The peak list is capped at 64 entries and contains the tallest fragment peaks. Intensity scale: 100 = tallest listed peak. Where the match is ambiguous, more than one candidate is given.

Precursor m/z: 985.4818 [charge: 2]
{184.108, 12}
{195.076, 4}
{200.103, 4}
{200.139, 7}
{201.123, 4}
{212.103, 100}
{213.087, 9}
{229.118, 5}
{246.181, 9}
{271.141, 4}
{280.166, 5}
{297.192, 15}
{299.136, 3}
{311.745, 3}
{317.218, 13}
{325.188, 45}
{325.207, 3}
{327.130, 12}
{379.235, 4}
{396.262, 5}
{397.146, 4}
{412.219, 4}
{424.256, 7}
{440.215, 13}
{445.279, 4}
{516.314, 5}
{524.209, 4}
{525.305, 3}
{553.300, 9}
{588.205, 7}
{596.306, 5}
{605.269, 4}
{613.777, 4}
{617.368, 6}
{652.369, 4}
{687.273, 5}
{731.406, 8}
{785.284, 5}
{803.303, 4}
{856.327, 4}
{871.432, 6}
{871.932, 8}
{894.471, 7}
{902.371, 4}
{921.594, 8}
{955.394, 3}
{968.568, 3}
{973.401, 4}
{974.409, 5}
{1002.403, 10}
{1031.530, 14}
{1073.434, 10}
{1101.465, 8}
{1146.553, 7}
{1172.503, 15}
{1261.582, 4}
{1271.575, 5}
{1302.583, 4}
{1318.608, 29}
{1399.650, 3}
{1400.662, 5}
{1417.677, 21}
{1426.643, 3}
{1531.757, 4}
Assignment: LDPNIVGDDHYNTAQAVK
Est. probability: 99%
Modified residues: none; Chemical formula: C85H132N24O30; Share of listed intensity explained: 46%; Cleavages seen: 14 of 17; Protein: ATP synthase subunit beta 2 (atpD2, Q8KAC9); Protein positions: 347-364; Species: Chlorobaculum tepidum; Cleavage: one end was not made by the enzyme
Fragment ions:
325.188 → int. PNI
1318.608 → y12
1417.677 → y13
1031.530 → y9
317.218 → y3
440.215 → b4
327.130 → int. DPN
553.300 → b5
246.181 → y2
871.932 → y16²⁺ 13C
731.406 → y7
1146.553 → y10
894.471 → y8
424.256 → int. PNIV
617.368 → y6
871.432 → y16²⁺
1400.662 → y13-NH3
596.306 → int. PNIVGD
229.118 → b2
516.314 → y5
652.369 → b6
412.219 → a4
1261.582 → y11
201.123 → a2
271.141 → int. AQA
445.279 → y4
525.305 → a5
1399.650 → y13-H2O

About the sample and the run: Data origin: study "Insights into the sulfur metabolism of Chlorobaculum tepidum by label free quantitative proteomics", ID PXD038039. The sample analysed here came from Chlorobaculum tepidum TLS. Sample conditions: material: whole cell lysate; time: 20 hours post incubation. The peptides come from proteins digested with trypsin. Precursor fragmentation: HCD.